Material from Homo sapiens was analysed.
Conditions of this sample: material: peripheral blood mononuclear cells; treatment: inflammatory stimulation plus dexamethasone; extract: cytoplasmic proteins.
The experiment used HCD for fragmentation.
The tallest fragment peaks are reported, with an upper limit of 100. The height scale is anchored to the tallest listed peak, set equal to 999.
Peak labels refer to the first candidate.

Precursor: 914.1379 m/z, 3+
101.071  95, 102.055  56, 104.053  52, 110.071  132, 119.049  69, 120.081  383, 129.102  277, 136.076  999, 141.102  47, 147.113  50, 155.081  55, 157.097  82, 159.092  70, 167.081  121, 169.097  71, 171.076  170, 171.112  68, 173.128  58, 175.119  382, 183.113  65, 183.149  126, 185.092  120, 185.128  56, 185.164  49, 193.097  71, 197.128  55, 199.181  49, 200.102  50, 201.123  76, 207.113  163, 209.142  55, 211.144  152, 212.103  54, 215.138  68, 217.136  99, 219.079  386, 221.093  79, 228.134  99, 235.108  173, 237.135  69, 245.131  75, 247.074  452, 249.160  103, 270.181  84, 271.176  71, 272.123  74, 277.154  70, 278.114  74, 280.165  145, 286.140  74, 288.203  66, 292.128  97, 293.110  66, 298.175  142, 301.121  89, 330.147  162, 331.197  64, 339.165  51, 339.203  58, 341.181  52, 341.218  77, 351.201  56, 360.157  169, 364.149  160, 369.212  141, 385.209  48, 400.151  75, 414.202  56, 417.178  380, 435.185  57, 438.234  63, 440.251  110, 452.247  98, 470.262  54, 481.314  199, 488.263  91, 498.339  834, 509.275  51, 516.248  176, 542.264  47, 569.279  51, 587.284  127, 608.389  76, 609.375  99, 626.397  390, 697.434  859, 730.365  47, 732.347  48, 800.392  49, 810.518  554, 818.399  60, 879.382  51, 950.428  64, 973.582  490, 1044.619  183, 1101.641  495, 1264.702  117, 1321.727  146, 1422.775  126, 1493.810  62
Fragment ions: 175.12 [y1] | 288.20 [y2] | 498.34 [y4] | 626.40 [y5] | 697.43 [y6] | 810.52 [y7] | 973.58 [y8] | 1044.62 [y9] | 1101.64 [y10] | 1264.70 [y11] | 1321.73 [y12] | 1422.78 [y13] | 1493.81 [y14] | 247.07 [b2] | 360.16 [b3] | 417.18 [b4] | 516.25 [b5] | 587.28 [b6] | 879.38 [b8] | 950.43 [b9] | 271.18 [y2-NH3] | 481.31 [y4-NH3] | 609.38 [y5-NH3] | 569.28 [b6-H2O] | 219.08 [a2] | 129.10 [internal GV-CO] | 141.10 [internal AP-CO] | 157.10 [internal GV] | 167.08 [internal PS-H2O] | 169.10 [internal AP] | 171.11 [internal LG] | 173.13 [internal SL-CO] | 183.11 [internal SL-H2O] | 183.15 [internal PL-CO] | 185.09 [internal PS] | 185.13 [internal LA] | 193.10 [internal GY-CO] | 200.10 [internal AQ] | 201.12 [internal SL] | 207.11 [internal AY-CO] | 211.14 [internal PL] | 217.14 [internal ML-CO] | 221.09 [internal GY] | 228.13 [internal GVA] | 235.11 [internal AY] | 245.13 [internal ML] | 249.16 [internal YL-CO] | 270.18 [internal LGV] | 277.15 [internal YL] | 278.11 [internal GYG] | 280.17 [internal PSL-H2O] | 292.13 [internal YGA] | 293.11 [internal YE] | 298.18 [internal PSL] | 339.20 [internal QPL] | 341.22 [internal LGVA] | 364.15 [internal AYE] | 369.21 [internal APSL] | 435.19 [internal AYEA] | 470.26 [internal PSLAT] | 101.07 [Q immonium] | 102.06 [E immonium] | 104.05 [M immonium] | 136.08 [Y immonium]
Match: DMLGVAYEAPSLATGYGAYLAQPLLR
Match confidence: near certain, 99%
Theoretical neutral mass: 2739.3942 Da
Intensity explained: 80%
Backbone bonds with an ion: 20 of 25
Source protein: Proteasome subunit beta type-4 (PSMB4, P28070)
Location: 171-196
Organism: Homo sapiens
Order taken from the database: D1-M2, Y7-E8, P10-L12, P23-L24